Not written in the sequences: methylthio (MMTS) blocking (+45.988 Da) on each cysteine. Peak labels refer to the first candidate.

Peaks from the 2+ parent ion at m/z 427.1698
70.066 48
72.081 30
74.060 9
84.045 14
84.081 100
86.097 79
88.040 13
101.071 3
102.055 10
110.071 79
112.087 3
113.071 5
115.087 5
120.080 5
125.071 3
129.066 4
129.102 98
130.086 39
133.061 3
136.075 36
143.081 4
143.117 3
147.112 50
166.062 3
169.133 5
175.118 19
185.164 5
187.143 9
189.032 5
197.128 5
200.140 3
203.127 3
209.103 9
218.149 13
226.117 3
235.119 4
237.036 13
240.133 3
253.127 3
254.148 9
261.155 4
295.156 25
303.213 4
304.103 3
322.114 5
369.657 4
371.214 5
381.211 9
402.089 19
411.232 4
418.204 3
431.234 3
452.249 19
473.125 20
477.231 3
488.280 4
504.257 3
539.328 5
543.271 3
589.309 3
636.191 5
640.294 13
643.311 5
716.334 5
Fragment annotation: 84.081 K-NH3 immonium, 88.040 a1, 110.071 H immonium, 129.102 y1-H2O, 130.086 y1-NH3, 136.075 Y immonium, 147.112 y1, 200.140 y2-H2O, 218.149 y2, 237.036 a2, 295.156 y5^2+, 369.657 y6^2+, 381.211 y3, 402.089 b3, 452.249 y4, 473.125 b4, 589.309 y5, 636.191 b5
Peptide: DCHAYAK 99%
Mods: only the fixed ones
Chemical formula: C35H52N10O11S2
Mass error: -0.9 ppm
Bonds covered: 6 of 6
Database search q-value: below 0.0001
Species: Saccharomyces cerevisiae
Neutral mass: 852.325 Da
Residues whose order the peaks leave open: none

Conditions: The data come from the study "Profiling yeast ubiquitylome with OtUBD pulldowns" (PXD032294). Taxon: Saccharomyces cerevisiae. Experimental condition: material: whole cell lysate, affinity pulldown eluate; medium: YPD; time: mid-exponential phase. The proteins were cleaved with trypsin. Run on Q Exactive.